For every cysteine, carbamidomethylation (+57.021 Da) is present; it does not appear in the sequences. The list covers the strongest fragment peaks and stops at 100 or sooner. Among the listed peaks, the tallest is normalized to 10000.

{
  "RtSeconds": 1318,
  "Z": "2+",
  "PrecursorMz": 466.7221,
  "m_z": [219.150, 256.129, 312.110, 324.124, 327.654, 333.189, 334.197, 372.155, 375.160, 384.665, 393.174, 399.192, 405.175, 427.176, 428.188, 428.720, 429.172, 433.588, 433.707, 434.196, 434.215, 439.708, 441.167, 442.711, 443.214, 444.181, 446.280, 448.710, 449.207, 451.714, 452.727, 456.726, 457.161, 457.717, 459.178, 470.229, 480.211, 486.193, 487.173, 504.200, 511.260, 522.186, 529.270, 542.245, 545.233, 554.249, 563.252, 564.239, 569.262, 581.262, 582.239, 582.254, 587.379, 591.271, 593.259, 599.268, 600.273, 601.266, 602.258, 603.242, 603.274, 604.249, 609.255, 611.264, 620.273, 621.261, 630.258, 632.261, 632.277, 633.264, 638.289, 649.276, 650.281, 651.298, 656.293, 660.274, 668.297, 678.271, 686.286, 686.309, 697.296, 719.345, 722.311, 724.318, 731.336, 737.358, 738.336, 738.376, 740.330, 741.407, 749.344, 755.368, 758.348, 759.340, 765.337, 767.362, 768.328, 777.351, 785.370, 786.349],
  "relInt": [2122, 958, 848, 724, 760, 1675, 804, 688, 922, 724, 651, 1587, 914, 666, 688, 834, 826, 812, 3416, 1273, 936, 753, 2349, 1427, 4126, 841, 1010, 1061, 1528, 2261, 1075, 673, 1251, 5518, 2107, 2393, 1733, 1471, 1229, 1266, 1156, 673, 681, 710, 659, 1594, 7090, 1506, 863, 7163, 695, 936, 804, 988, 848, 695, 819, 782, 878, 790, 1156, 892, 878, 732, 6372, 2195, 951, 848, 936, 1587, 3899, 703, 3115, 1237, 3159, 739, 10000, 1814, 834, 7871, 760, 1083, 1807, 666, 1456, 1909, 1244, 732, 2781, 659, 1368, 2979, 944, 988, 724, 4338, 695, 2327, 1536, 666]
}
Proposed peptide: FVSELWK + an aluminium ion in place of three protons (+23.958 Da) (site open)
Assignment confidence: good
Source protein: Myosin-9 (MYH9, P35579)
Position in protein: 607-613
Species: Homo sapiens
Peak identities: 333.189 is y2 +WK | 446.280 is y3 +L | 599.268 is y4 +E[Cation:Al] | 686.309 is y5 +S | 785.370 is y6 +V | 487.173 is b4 | 786.349 is b6 +LW | 581.262 is y4-18 | 668.297 is y5-18 | 767.362 is y6-18 | 582.254 is b5-18 | 768.328 is b6-18 | 219.150 is a2 | 459.178 is a4 | 457.717 is parent-18^2

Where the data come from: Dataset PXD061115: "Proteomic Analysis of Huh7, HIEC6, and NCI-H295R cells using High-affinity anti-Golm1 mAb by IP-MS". Sample source (organism): Homo sapiens. Recorded for this sample: strain: NCI-H295R; treatment: control IgG pull-down; extract: immunoprecipitation. Digest: trypsin. Spectrometer: Bruker Daltonics timsTOF series.